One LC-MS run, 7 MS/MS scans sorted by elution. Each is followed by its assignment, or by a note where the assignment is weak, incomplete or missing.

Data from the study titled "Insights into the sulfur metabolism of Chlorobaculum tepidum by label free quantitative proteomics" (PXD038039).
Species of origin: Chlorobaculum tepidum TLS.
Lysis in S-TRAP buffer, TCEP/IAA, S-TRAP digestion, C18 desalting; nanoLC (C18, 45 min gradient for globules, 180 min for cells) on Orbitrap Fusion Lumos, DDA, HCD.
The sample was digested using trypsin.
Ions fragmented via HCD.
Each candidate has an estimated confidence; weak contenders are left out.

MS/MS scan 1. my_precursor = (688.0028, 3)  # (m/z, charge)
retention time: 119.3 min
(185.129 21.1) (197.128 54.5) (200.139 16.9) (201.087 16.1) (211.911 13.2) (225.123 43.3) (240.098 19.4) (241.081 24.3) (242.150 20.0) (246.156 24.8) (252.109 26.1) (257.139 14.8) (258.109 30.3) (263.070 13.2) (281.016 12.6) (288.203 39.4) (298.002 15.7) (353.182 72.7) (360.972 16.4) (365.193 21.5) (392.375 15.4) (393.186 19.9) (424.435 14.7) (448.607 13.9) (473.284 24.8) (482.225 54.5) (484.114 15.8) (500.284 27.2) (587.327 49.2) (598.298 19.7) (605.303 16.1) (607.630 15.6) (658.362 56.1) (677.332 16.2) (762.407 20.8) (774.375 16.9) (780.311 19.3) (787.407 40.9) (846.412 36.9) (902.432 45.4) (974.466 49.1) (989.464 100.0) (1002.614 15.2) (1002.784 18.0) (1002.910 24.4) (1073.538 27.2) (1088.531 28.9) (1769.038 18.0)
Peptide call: [Gln->pyro-Glu]-QLQELNHQVSDEANNLAR (prob. 0.99)
Identified fragments:
(185.129 21.1)[LA internal] (197.128 54.5)[a2+] (200.139 16.9)[?] (201.087 16.1)[EA internal] (211.911 13.2)[?] (225.123 43.3)[b2+] (240.098 19.4)[QE-H2O internal] (241.081 24.3)[?] (242.150 20.0)[LQ internal] (246.156 24.8)[y2+] (252.109 26.1)[NH internal] (257.139 14.8)[?] (258.109 30.3)[QE internal] (263.070 13.2)[?] (281.016 12.6)[?] (288.203 39.4)[?] (298.002 15.7)[?] (353.182 72.7)[b3+] (360.972 16.4)[?] (365.193 21.5)[LNH internal] (392.375 15.4)[?] (393.186 19.9)[?] (424.435 14.7)[?] (448.607 13.9)[?] (473.284 24.8)[y4+] (482.225 54.5)[b4+] (484.114 15.8)[?] (500.284 27.2)[?] (587.327 49.2)[y5+] (598.298 19.7)[?] (605.303 16.1)[?] (607.630 15.6)[?] (658.362 56.1)[y6+] (677.332 16.2)[y12++] (762.407 20.8)[?] (774.375 16.9)[?] (780.311 19.3)[?] (787.407 40.9)[y7+] (846.412 36.9)[b7+] (902.432 45.4)[y8+] (974.466 49.1)[b8+] (989.464 100.0)[y9+] (1002.614 15.2)[?] (1002.784 18.0)[?] (1002.910 24.4)[?] (1073.538 27.2)[b9+] (1088.531 28.9)[y10+] (1769.038 18.0)[?]

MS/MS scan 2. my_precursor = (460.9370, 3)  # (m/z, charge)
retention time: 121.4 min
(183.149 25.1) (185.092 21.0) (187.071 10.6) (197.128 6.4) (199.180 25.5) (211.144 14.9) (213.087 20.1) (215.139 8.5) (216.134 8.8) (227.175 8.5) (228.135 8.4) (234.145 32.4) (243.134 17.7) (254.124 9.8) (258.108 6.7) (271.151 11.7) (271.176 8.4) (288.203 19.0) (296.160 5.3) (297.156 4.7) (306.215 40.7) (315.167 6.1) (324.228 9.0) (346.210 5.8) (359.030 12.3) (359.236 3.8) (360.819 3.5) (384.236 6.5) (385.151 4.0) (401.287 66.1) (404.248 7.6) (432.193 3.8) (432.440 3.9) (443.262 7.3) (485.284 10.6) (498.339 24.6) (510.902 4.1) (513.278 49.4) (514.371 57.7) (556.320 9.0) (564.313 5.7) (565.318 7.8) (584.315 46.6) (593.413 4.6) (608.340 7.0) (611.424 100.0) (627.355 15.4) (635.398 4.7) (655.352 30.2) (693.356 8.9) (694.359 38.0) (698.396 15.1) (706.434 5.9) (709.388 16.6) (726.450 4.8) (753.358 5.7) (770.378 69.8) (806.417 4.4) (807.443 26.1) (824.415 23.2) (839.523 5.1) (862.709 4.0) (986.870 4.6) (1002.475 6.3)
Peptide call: NRLEAADPLLLR (prob. 0.99)
Identified fragments:
(183.149 25.1)[PL-CO internal] (185.092 21.0)[DP-CO internal] (187.071 10.6)[AD internal] (197.128 6.4)[?] (199.180 25.5)[LL-CO internal] (211.144 14.9)[PL internal] (213.087 20.1)[DP internal] (215.139 8.5)[LE-CO internal] (216.134 8.8)[?] (227.175 8.5)[LL internal] (228.135 8.4)[?] (234.145 32.4)[?] (243.134 17.7)[LE internal] (254.124 9.8)[b2-NH3+] (258.108 6.7)[AAD internal] (271.151 11.7)[b2+] (271.176 8.4)[y2-NH3+] (288.203 19.0)[y2+] (296.160 5.3)[?] (297.156 4.7)[?] (306.215 40.7)[y5++] (315.167 6.1)[?] (324.228 9.0)[PLL internal] (346.210 5.8)[?] (359.030 12.3)[?] (359.236 3.8)[?] (360.819 3.5)[?] (384.236 6.5)[b3+] (385.151 4.0)[?] (401.287 66.1)[y3+] (404.248 7.6)[?] (432.193 3.8)[?] (432.440 3.9)[?] (443.262 7.3)[?] (485.284 10.6)[a4+] (498.339 24.6)[?] (510.902 4.1)[?] (513.278 49.4)[b4+] (514.371 57.7)[y4+] (556.320 9.0)[a5+] (564.313 5.7)[?] (565.318 7.8)[?] (584.315 46.6)[b5+] (593.413 4.6)[?] (608.340 7.0)[?] (611.424 100.0)[y5+] (627.355 15.4)[a6+] (635.398 4.7)[?] (655.352 30.2)[b6+] (693.356 8.9)[?] (694.359 38.0)[?] (698.396 15.1)[?] (706.434 5.9)[?] (709.388 16.6)[?] (726.450 4.8)[y6+] (753.358 5.7)[b7-NH3+] (770.378 69.8)[b7+] (806.417 4.4)[?] (807.443 26.1)[?] (824.415 23.2)[?] (839.523 5.1)[?] (862.709 4.0)[?] (986.870 4.6)[?] (1002.475 6.3)[?]

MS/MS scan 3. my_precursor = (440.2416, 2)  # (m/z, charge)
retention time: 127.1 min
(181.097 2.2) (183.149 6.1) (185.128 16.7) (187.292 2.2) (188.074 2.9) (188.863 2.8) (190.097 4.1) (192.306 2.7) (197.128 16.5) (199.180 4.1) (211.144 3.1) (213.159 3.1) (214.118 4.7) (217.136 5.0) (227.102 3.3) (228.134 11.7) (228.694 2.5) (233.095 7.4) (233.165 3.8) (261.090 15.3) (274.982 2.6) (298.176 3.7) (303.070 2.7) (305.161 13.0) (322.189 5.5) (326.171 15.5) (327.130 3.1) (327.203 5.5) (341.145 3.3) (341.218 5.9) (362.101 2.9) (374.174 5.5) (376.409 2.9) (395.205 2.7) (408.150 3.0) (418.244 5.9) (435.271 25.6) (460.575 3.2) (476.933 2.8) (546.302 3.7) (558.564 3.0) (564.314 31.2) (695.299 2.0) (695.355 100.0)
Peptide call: AIMELFR (prob. 0.99)
Identified fragments:
(181.097 2.2)[?] (183.149 6.1)[?] (185.128 16.7)[b2+] (187.292 2.2)[?] (188.074 2.9)[?] (188.863 2.8)[?] (190.097 4.1)[?] (192.306 2.7)[?] (197.128 16.5)[?] (199.180 4.1)[?] (211.144 3.1)[?] (213.159 3.1)[?] (214.118 4.7)[?] (217.136 5.0)[?] (227.102 3.3)[?] (228.134 11.7)[?] (228.694 2.5)[?] (233.095 7.4)[ME-CO internal] (233.165 3.8)[?] (261.090 15.3)[ME internal] (274.982 2.6)[?] (298.176 3.7)[?] (303.070 2.7)[?] (305.161 13.0)[y2-NH3+] (322.189 5.5)[y2+] (326.171 15.5)[?] (327.130 3.1)[?] (327.203 5.5)[?] (341.145 3.3)[?] (341.218 5.9)[?] (362.101 2.9)[?] (374.174 5.5)[IME internal] (376.409 2.9)[?] (395.205 2.7)[?] (408.150 3.0)[?] (418.244 5.9)[y3-NH3+] (435.271 25.6)[y3+] (460.575 3.2)[?] (476.933 2.8)[?] (546.302 3.7)[y4-H2O+] (558.564 3.0)[?] (564.314 31.2)[y4+] (695.299 2.0)[?] (695.355 100.0)[y5+]

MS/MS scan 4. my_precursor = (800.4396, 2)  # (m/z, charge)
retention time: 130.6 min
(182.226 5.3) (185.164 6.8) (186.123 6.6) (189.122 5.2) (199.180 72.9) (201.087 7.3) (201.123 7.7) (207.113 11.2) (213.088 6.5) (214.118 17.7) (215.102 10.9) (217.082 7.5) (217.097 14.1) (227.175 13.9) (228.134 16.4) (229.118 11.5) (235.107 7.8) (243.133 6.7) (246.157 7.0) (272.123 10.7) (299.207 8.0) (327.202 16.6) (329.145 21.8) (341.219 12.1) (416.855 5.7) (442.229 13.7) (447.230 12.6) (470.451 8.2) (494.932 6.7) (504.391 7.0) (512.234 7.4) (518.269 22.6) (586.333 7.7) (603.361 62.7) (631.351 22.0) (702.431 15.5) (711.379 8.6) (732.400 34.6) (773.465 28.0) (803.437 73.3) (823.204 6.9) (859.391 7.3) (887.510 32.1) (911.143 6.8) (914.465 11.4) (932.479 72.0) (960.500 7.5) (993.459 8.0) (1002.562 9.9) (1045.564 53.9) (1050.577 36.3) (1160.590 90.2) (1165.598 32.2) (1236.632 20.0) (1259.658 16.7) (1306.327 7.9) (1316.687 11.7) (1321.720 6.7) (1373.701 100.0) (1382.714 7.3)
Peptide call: LIGGVDLEATLASGQR (prob. 0.99)
Identified fragments:
(182.226 5.3)[?] (185.164 6.8)[?] (186.123 6.6)[?] (189.122 5.2)[?] (199.180 72.9)[a2+] (201.087 7.3)[EA internal] (201.123 7.7)[DL-CO internal] (207.113 11.2)[?] (213.088 6.5)[?] (214.118 17.7)[GGV internal] (215.102 10.9)[VD internal] (217.082 7.5)[?] (217.097 14.1)[?] (227.175 13.9)[b2+] (228.134 16.4)[IGG internal] (229.118 11.5)[DL internal] (235.107 7.8)[?] (243.133 6.7)[LE internal] (246.157 7.0)[?] (272.123 10.7)[GVD internal] (299.207 8.0)[?] (327.202 16.6)[IGGV internal] (329.145 21.8)[GGVD internal] (341.219 12.1)[b4+] (416.855 5.7)[?] (442.229 13.7)[?] (447.230 12.6)[y4+] (470.451 8.2)[?] (494.932 6.7)[?] (504.391 7.0)[?] (512.234 7.4)[?] (518.269 22.6)[y5+] (586.333 7.7)[?] (603.361 62.7)[?] (631.351 22.0)[y6+] (702.431 15.5)[?] (711.379 8.6)[?] (732.400 34.6)[y7+] (773.465 28.0)[?] (803.437 73.3)[y8+] (823.204 6.9)[?] (859.391 7.3)[?] (887.510 32.1)[?] (911.143 6.8)[?] (914.465 11.4)[y9-H2O+] (932.479 72.0)[y9+] (960.500 7.5)[?] (993.459 8.0)[?] (1002.562 9.9)[?] (1045.564 53.9)[y10+] (1050.577 36.3)[?] (1160.590 90.2)[y11+] (1165.598 32.2)[?] (1236.632 20.0)[?] (1259.658 16.7)[y12+] (1306.327 7.9)[?] (1316.687 11.7)[y13+] (1321.720 6.7)[?] (1373.701 100.0)[y14+] (1382.714 7.3)[?]
Another precursor seems to contribute: FSEADYNAVPIFAR (2+), giving b2+ 235.107, y2+ 246.157, y5+ 603.361, y6+ 702.431, y7+ 773.465, y8+ 887.510, y9+ 1050.577, y10+ 1165.598, y11+ 1236.632

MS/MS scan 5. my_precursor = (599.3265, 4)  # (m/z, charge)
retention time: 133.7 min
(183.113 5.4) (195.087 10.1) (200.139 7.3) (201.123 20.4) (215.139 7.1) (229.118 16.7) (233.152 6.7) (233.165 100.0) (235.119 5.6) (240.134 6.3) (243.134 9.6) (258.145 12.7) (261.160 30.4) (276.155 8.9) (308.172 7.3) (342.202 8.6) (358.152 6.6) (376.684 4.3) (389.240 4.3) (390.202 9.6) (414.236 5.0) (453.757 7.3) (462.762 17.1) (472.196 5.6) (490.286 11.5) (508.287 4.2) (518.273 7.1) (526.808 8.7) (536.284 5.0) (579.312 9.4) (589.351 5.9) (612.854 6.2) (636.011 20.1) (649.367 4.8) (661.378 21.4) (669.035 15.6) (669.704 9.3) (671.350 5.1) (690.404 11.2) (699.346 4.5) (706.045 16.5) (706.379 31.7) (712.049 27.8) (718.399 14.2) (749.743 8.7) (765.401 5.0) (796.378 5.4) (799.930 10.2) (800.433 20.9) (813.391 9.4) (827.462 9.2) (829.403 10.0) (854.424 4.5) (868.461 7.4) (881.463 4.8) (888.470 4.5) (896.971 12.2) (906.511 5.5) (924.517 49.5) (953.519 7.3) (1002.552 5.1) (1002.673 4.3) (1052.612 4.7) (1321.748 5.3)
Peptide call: FLEVLGHYNPTAKPHTVTIEK (prob. 0.99)
Identified fragments:
(183.113 5.4)[TV-H2O internal] (195.087 10.1)[GH internal] (200.139 7.3)[AK internal] (201.123 20.4)[TV internal] (215.139 7.1)[TI internal] (229.118 16.7)[EV internal] (233.152 6.7)[?] (233.165 100.0)[a2+] (235.119 5.6)[PH internal] (240.134 6.3)[?] (243.134 9.6)[LE internal] (258.145 12.7)[y2-H2O+] (261.160 30.4)[b2+] (276.155 8.9)[y2+] (308.172 7.3)[LGH internal] (342.202 8.6)[LEV internal] (358.152 6.6)[GHY internal] (376.684 4.3)[?] (389.240 4.3)[y3+] (390.202 9.6)[b3+] (414.236 5.0)[y7++] (453.757 7.3)[y8-H2O++] (462.762 17.1)[y8++] (472.196 5.6)[GHYN internal] (490.286 11.5)[y4+] (508.287 4.2)[?] (518.273 7.1)[?] (526.808 8.7)[y9++] (536.284 5.0)[PHTVT internal] (579.312 9.4)[y15+++] (589.351 5.9)[y5+] (612.854 6.2)[y11++] (636.011 20.1)[y17+++] (649.367 4.8)[PHTVTI internal] (661.378 21.4)[y12++] (669.035 15.6)[y18+++] (669.704 9.3)[?] (671.350 5.1)[?] (690.404 11.2)[y6+] (699.346 4.5)[?] (706.045 16.5)[?] (706.379 31.7)[?] (712.049 27.8)[y19+++] (718.399 14.2)[y13++] (749.743 8.7)[y20+++] (765.401 5.0)[?] (796.378 5.4)[?] (799.930 10.2)[y14++] (800.433 20.9)[?] (813.391 9.4)[?] (827.462 9.2)[y7+] (829.403 10.0)[?] (854.424 4.5)[?] (868.461 7.4)[y15++] (881.463 4.8)[?] (888.470 4.5)[?] (896.971 12.2)[y16++] (906.511 5.5)[y8-H2O+] (924.517 49.5)[y8+] (953.519 7.3)[y17++] (1002.552 5.1)[?] (1002.673 4.3)[?] (1052.612 4.7)[y9+] (1321.748 5.3)[y12+]

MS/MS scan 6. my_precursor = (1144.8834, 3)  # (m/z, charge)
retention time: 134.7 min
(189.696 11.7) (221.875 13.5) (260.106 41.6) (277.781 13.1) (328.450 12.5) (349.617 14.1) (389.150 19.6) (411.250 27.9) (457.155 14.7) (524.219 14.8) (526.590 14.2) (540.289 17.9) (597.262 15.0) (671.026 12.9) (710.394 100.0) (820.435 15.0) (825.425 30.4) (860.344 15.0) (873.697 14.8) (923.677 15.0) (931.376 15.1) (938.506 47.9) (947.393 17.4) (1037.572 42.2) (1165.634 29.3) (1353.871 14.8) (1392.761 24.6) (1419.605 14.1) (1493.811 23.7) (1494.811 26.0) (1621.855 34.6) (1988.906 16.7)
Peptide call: MQETDIQTAQNASTEYGATNIQVLDGIEHVR (prob. 0.90)
Identified fragments:
(189.696 11.7)[?] (221.875 13.5)[?] (260.106 41.6)[b2+] (277.781 13.1)[?] (328.450 12.5)[?] (349.617 14.1)[?] (389.150 19.6)[b3+] (411.250 27.9)[y3+] (457.155 14.7)[?] (524.219 14.8)[?] (526.590 14.2)[?] (540.289 17.9)[y4+] (597.262 15.0)[?] (671.026 12.9)[?] (710.394 100.0)[y6+] (820.435 15.0)[?] (825.425 30.4)[y7+] (860.344 15.0)[?] (873.697 14.8)[?] (923.677 15.0)[?] (931.376 15.1)[?] (938.506 47.9)[y8+] (947.393 17.4)[?] (1037.572 42.2)[y9+] (1165.634 29.3)[y10+] (1353.871 14.8)[?] (1392.761 24.6)[y12+] (1419.605 14.1)[?] (1493.811 23.7)[y13+] (1494.811 26.0)[y13+ M+1] (1621.855 34.6)[y15+] (1988.906 16.7)[?]

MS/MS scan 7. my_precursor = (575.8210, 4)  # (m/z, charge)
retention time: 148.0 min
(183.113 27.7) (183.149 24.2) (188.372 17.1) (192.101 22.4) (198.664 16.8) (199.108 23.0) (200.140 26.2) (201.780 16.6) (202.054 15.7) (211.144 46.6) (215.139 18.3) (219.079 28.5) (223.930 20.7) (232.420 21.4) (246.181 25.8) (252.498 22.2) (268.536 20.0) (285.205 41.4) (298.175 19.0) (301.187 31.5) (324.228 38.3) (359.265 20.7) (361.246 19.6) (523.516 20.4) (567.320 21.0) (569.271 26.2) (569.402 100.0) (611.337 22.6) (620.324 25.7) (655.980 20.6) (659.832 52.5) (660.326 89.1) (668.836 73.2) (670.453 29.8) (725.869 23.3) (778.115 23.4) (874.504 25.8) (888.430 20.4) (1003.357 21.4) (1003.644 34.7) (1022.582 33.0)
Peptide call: QVKGEFAAEHGLSIYTPLIVK (prob. 0.60)
Identified fragments:
(183.113 27.7)[?] (183.149 24.2)[?] (188.372 17.1)[?] (192.101 22.4)[?] (198.664 16.8)[?] (199.108 23.0)[?] (200.140 26.2)[a2+] (201.780 16.6)[?] (202.054 15.7)[?] (211.144 46.6)[?] (215.139 18.3)[?] (219.079 28.5)[?] (223.930 20.7)[?] (232.420 21.4)[?] (246.181 25.8)[y2+] (252.498 22.2)[?] (268.536 20.0)[?] (285.205 41.4)[y5++] (298.175 19.0)[?] (301.187 31.5)[?] (324.228 38.3)[PLI internal] (359.265 20.7)[y3+] (361.246 19.6)[?] (523.516 20.4)[?] (567.320 21.0)[?] (569.271 26.2)[b11-NH3++] (569.402 100.0)[y5+] (611.337 22.6)[?] (620.324 25.7)[?] (655.980 20.6)[?] (659.832 52.5)[?] (660.326 89.1)[?] (668.836 73.2)[b13-H2O++] (670.453 29.8)[y6+] (725.869 23.3)[b14-NH3++] (778.115 23.4)[?] (874.504 25.8)[?] (888.430 20.4)[?] (1003.357 21.4)[?] (1003.644 34.7)[?] (1022.582 33.0)[?]